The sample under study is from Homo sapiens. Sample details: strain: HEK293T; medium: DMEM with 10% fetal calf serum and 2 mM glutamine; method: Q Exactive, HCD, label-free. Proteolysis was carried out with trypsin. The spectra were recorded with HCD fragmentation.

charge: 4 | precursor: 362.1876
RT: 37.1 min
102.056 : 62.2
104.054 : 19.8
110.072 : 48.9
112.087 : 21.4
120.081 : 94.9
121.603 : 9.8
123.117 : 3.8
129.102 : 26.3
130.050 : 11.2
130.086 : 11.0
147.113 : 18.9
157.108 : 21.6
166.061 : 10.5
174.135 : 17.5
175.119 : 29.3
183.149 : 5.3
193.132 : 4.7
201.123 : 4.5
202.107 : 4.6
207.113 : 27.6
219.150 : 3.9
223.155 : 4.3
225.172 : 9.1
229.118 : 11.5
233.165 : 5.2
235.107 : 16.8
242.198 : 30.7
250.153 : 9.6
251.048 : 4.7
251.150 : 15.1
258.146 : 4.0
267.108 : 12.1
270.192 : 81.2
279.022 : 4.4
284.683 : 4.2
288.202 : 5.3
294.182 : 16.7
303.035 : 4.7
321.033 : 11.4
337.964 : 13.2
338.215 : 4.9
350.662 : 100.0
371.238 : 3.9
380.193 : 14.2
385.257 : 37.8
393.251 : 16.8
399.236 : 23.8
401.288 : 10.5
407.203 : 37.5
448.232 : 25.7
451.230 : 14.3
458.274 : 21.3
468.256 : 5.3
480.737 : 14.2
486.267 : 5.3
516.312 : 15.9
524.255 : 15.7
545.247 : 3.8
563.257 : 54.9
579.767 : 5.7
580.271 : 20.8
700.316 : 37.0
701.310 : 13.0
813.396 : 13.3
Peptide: RLESFLHDSWR, probability 99%
Modifications: none
Calculated mass: 1444.7211 Da
Mass error: +0.1 ppm
Backbone bonds with an ion: 8 of 10
Source protein: Ribosomal protein uL30-like (RPL7L1, Q6DKI1)
Location: 60-70
Order not shown by the fragments: R1-L2, S9-W10
Peak annotations:
102.056 : 62.2 (Imm-E)
104.054 : 19.8 (unassigned)
110.072 : 48.9 (Imm-H)
112.087 : 21.4 (Imm-R-NH3)
120.081 : 94.9 (Imm-F)
121.603 : 9.8 (unassigned)
123.117 : 3.8 (unassigned)
129.102 : 26.3 (unassigned)
130.050 : 11.2 (unassigned)
130.086 : 11.0 (unassigned)
147.113 : 18.9 (unassigned)
157.108 : 21.6 (y1-H2O)
166.061 : 10.5 (unassigned)
174.135 : 17.5 (unassigned)
175.119 : 29.3 (y1)
183.149 : 5.3 (unassigned)
193.132 : 4.7 (unassigned)
201.123 : 4.5 (unassigned)
202.107 : 4.6 (unassigned)
207.113 : 27.6 (internal-SF-CO)
219.150 : 3.9 (unassigned)
223.155 : 4.3 (internal-LH-CO)
225.172 : 9.1 (unassigned)
229.118 : 11.5 (unassigned)
233.165 : 5.2 (unassigned)
235.107 : 16.8 (internal-SF)
242.198 : 30.7 (a2)
250.153 : 9.6 (unassigned)
251.048 : 4.7 (unassigned)
251.150 : 15.1 (internal-LH)
258.146 : 4.0 (unassigned)
267.108 : 12.1 (unassigned)
270.192 : 81.2 (b2)
279.022 : 4.4 (unassigned)
284.683 : 4.2 (unassigned)
288.202 : 5.3 (unassigned)
294.182 : 16.7 (unassigned)
303.035 : 4.7 (unassigned)
321.033 : 11.4 (unassigned)
337.964 : 13.2 (unassigned)
338.215 : 4.9 (unassigned)
350.662 : 100.0 (y5^2+)
371.238 : 3.9 (a3)
380.193 : 14.2 (unassigned)
385.257 : 37.8 (unassigned)
393.251 : 16.8 (unassigned)
399.236 : 23.8 (b3)
401.288 : 10.5 (unassigned)
407.203 : 37.5 (y6^2+)
448.232 : 25.7 (y3)
451.230 : 14.3 (unassigned)
458.274 : 21.3 (a4)
468.256 : 5.3 (b4-H2O)
480.737 : 14.2 (y7^2+)
486.267 : 5.3 (b4)
516.312 : 15.9 (unassigned)
524.255 : 15.7 (y8^2+)
545.247 : 3.8 (y4-H2O)
563.257 : 54.9 (y4)
579.767 : 5.7 (y9-H2O^2+)
580.271 : 20.8 (unassigned)
700.316 : 37.0 (y5)
701.310 : 13.0 (unassigned)
813.396 : 13.3 (y6)